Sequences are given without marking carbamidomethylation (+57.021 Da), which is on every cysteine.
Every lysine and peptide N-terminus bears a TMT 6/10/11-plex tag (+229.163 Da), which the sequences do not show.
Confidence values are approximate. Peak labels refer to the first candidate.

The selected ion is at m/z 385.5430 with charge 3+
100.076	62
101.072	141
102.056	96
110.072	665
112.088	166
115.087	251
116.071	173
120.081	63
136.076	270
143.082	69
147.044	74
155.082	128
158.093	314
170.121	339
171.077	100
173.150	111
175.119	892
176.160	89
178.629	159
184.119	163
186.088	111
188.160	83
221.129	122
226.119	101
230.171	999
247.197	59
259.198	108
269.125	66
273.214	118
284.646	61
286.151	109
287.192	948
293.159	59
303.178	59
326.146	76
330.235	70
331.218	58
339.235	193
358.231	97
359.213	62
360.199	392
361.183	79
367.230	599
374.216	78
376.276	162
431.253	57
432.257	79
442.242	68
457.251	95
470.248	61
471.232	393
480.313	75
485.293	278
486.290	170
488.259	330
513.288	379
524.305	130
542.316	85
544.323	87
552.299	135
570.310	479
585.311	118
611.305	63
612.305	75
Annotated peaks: y1 +R (175.119), y2 +Q (303.178), y3 +G (360.199), y4 +Q (488.259), y5 +P (585.311), y5²⁺ (293.159), b1 +G (287.192), b3 +PE (513.288), b4 +G (570.310), y1-NH3 (158.093), y2-NH3 (286.151), y4-H2O (470.248), y4-NH3 (471.232), y5-NH3²⁺ (284.646), b4-H2O (552.299), a1 (259.198), a3 (485.293), a4 (542.316), internal-GP (155.082), internal-QG (186.088), internal-PQ (226.119), immonium Q (101.072), immonium E (102.056), immonium R-NH3 (112.088), intact tag (230.171)
Top hit: GPEGPQGQR 99%
Elemental formula: C45[13C]4H80N15[15N]O16
Calculated monoisotopic mass: 1153.6043 Da
Precursor error: +2.5 ppm
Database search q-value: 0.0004
Protein match: Collagen alpha-2(V) chain (Col5a2, Q3U962)
Position in protein: 394-402
Protein's organism: Mus musculus
Order taken from the database: P2-E3

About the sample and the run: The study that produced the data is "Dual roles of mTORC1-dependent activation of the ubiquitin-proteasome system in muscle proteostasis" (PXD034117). Sample: Mus musculus. Conditions of this sample: material: skeletal muscle. Proteolysis was carried out with trypsin. What were the spectra measured on? Q Exactive HF.